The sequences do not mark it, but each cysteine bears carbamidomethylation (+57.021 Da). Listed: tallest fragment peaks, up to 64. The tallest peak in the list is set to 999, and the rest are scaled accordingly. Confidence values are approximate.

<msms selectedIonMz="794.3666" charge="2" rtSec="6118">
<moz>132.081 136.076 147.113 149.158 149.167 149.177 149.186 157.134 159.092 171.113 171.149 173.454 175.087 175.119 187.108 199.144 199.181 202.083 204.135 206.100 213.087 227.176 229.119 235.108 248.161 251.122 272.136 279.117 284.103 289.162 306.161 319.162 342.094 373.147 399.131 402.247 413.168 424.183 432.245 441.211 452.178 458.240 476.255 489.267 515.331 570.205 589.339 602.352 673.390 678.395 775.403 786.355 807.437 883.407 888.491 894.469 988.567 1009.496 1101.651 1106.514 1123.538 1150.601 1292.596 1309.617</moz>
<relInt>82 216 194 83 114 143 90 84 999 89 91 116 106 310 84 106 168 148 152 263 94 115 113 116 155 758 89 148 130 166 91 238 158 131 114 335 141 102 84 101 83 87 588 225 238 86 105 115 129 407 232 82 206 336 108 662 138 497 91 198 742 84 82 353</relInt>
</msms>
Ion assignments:
175.119: y1
289.162: y2
402.247: y3
515.331: y4
678.395: y5
807.437: y6
894.469: y7
1009.496: y8
1123.538: y9
1309.617: y10
279.117: b2
272.136: y2-NH3
1106.514: y9-NH3
1292.596: y10-NH3
251.122: a2
199.181: internal-IL-CO
227.176: internal-IL
136.076: imm Y
159.092: imm W
Proposed peptide: MFWNDSEYILNR (prob. 99%)
Modifications: none | Formula: C72H102N18O21S | Precursor mass error: -0.1 ppm | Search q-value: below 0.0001 | Protein match: Proline iminopeptidase (pip, D5RBI7) | Organism: Fusobacterium nucleatum | Residues the ladder does not order: M1-F2

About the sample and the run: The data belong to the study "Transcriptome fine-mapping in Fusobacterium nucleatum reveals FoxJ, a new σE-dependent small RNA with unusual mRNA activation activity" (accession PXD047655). The sample was sourced from Fusobacterium nucleatum subsp. nucleatum ATCC 23726. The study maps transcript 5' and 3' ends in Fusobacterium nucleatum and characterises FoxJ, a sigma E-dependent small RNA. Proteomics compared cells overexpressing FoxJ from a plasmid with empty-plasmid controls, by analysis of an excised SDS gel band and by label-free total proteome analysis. Sample conditions: strain: ATCC 23726; material: cells; genome: NZ_CP028109.1. Enzyme: trypsin. Mass spectrometer Orbitrap Fusion, fragmentation HCD.